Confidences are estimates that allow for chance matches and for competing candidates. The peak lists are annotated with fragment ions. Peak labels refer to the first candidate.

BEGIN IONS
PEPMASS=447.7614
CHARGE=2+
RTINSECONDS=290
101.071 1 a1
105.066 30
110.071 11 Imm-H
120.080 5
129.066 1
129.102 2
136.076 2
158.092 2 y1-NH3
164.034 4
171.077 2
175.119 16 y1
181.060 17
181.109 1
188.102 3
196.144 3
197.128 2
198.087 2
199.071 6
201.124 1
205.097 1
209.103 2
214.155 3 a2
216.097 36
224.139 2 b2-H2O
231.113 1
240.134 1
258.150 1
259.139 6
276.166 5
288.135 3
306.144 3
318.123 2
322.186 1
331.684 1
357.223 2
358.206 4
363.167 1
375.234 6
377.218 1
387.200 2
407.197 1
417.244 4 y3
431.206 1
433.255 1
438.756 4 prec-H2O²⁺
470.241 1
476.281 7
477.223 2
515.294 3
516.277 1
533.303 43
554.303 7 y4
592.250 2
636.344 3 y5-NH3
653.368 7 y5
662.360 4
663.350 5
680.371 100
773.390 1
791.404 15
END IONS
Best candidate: QLVHLER (prob. 0.70); QIVHLER (prob. 0.10)
The I/L forms fit the peaks equally well.
Observed mass: 893.508 Da

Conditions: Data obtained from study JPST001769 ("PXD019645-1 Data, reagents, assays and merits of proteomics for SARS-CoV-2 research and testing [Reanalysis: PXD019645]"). Digestion: trypsin. The peptides were measured on Orbitrap Fusion Lumos.